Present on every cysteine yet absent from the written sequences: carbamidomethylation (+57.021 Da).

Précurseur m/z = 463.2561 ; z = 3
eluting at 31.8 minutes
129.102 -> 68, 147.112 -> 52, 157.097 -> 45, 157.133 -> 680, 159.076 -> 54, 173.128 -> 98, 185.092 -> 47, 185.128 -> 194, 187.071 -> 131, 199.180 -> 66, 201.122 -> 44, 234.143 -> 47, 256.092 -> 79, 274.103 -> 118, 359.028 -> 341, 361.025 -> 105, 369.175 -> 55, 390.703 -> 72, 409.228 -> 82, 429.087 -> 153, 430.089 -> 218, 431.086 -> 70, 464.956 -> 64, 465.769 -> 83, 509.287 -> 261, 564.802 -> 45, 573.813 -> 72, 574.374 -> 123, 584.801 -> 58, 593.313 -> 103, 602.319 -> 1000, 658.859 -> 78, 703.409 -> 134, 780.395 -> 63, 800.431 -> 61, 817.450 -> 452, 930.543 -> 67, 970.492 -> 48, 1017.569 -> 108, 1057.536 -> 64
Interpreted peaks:
y(5) 574.37
y(6) +E 703.41
y(7) +N 817.45
y(7)^2 409.23
y(8) +I 930.54
y(8)^2 465.77
y(9) +S 1017.57
y(9)^2 509.29
y(10)^2 +E 573.81
y(11)^2 +G 602.32
y(12)^2 +L 658.86
b(2) +AL 185.13
y(7)-17 800.43
y(10)-18^2 564.80
y(11)-18^2 593.31
a(2) 157.13
internal GE-28 159.08
internal SI-28 173.13
internal GE 187.07
internal SI 201.12
internal GES-18 256.09
internal GES 274.10
Peptide candidates: {"ALGESINEARSKI": "very high"}
Modified residues: none
Molecular formula: C58H102N18O21
Mass error: -0.2 ppm
Measured neutral mass: 1386.746 Da
Order taken from the database: A9-I13

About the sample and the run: This one is from Homo sapiens. Fragmented using HCD.